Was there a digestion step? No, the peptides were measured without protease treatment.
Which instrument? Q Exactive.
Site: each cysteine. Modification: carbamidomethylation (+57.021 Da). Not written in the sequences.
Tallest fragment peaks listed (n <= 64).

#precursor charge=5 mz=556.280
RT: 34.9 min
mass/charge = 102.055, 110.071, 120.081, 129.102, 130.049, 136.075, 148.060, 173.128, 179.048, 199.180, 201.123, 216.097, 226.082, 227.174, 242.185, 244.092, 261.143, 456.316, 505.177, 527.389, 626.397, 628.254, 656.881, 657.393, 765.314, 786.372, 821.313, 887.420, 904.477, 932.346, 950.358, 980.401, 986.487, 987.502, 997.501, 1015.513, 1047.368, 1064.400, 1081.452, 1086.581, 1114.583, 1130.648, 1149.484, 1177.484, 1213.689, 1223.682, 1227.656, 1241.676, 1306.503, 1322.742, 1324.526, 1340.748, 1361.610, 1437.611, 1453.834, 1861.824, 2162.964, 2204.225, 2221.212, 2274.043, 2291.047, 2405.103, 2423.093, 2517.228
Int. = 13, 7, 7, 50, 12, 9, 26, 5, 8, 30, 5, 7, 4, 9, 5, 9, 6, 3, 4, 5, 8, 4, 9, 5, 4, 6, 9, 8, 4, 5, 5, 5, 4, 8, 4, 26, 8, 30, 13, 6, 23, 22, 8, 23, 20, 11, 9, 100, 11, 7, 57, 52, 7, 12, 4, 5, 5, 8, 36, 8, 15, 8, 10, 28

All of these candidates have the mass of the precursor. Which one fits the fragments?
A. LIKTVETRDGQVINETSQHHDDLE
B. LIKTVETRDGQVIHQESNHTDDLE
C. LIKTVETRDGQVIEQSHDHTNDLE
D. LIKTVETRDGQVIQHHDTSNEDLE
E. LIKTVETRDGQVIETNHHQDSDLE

The answer is A.

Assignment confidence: confident
What each peak is: b11 (1241.68), y11 (1324.53), b12 (1340.75), a2 (199.18), b22 (2517.23), y1 (148.06), a11 (1213.69), y9 (1081.45), E immonium (102.06), y12 (1437.61), y1-H2O (130.05), b11-H2O (1223.68), y21 (2423.09), int(NE) (244.09), b2 (227.17), y21-H2O (2405.10), int(SQ) (216.10), H immonium (110.07), b12-H2O (1322.74), y2 (261.14), y8 (980.40), int(TV-CO) (173.13), int(TV) (201.12), int(IK) (242.19), b13 (1453.83), int(NE-H2O) (226.08), int(HHDD) (505.18), y5 (628.25), y6 (765.31), b4 (456.32)